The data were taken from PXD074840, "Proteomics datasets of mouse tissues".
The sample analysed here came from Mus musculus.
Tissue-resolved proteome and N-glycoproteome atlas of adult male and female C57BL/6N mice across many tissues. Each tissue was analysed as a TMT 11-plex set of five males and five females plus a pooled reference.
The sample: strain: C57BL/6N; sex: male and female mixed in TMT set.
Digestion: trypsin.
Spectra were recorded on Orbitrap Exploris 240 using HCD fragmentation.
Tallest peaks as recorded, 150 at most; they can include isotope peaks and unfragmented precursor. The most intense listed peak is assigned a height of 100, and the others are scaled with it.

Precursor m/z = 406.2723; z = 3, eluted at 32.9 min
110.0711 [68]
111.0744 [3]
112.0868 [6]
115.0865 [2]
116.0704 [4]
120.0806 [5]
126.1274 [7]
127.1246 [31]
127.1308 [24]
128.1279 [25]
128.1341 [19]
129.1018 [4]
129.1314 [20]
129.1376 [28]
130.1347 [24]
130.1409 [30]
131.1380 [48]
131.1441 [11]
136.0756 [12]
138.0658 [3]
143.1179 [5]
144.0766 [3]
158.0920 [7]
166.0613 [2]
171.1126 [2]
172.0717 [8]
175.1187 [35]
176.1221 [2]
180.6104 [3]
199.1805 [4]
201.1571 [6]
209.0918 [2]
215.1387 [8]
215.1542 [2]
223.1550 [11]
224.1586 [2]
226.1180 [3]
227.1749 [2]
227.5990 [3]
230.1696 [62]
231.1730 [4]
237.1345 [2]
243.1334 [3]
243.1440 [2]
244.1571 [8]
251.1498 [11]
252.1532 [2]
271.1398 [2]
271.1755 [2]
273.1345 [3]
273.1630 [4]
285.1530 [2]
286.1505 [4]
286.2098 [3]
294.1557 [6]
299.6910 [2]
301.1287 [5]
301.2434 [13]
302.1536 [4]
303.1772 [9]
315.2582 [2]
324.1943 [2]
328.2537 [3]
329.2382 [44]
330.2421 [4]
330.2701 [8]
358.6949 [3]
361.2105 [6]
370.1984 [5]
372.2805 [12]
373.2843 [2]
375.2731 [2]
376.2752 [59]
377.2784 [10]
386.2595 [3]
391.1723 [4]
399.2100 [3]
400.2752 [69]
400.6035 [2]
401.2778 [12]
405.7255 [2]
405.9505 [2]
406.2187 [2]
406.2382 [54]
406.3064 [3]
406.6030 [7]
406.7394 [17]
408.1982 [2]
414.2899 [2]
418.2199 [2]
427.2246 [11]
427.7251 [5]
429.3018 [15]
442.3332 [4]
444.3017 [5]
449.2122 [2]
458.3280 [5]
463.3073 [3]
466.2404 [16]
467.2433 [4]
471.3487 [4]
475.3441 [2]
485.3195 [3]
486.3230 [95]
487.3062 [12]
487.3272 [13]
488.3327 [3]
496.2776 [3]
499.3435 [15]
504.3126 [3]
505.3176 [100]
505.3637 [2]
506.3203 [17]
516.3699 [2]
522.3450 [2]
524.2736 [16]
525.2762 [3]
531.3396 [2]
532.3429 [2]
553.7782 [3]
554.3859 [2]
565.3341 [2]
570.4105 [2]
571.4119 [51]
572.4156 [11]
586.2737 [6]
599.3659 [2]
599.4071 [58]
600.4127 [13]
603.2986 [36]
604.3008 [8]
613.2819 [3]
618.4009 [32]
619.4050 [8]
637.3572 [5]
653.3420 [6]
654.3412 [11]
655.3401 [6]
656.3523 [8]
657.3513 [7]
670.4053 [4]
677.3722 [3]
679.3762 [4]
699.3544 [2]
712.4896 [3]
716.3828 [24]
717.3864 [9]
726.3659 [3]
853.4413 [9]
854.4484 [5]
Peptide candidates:
1. K(tmt)AGLLEK(tmt) [50%]
2. something else [50%]
Interpreted peaks: 505.32 = y2 | 486.32 = b3 | 230.17 = intact tag | 376.28 = y1 | 599.41 = b4 | 571.41 = a4 | 131.14 = reporter ion | 618.40 = y3 | 127.12 = reporter ion | 130.14 = reporter ion | 129.14 = reporter ion | 128.13 = reporter ion | 130.13 = reporter ion | 127.13 = reporter ion | 129.13 = reporter ion | 128.13 = reporter ion | 506.32 = y2 M+1 | 429.30 = b2 | 487.33 = b3 M+1 | 600.41 = b4 M+1 | 487.31 = y2-H2O | 572.42 = a4 M+1 | 131.14 = reporter ion | 377.28 = y1 M+1 | 619.41 = y3 M+1 | 330.27 = a1 | 244.16 = y2-H2O^2 | 126.13 = reporter ion | 458.33 = a3 | 231.17 = intact tag M+1 | 488.33 = b3 M+2 | 712.49 = b5 | 215.15 = b2^2